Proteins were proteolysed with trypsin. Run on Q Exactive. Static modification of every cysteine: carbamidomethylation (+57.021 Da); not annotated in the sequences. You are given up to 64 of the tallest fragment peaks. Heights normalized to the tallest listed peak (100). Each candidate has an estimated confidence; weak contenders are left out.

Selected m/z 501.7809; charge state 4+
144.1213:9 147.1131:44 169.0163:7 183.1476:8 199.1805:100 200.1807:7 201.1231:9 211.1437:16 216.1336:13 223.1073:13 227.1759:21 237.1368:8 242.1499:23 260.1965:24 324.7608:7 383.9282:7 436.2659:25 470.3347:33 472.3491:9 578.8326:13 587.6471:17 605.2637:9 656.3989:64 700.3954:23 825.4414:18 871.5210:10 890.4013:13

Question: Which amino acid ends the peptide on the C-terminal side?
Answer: Lysine (K)

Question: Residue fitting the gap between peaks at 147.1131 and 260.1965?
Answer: Observed 113.0834, residue mass 113.0841, matched to leucine or isoleucine (L/I).

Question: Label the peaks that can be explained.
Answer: y1 at 147.1131; internal PL-CO at 183.1476; a2 at 199.1805; internal PL at 211.1437; internal SK at 216.1336; b2 at 227.1759; internal LQ at 242.1499; y2 at 260.1965; y8(2+) at 436.2659; y4 at 470.3347; y11(2+) at 578.8326; y6 at 656.3989; y13(2+) at 700.3954; y15(2+) at 825.4414; y8 at 871.5210

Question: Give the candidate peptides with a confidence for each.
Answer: LLQSYKDLGDSKGEPLLK 0.99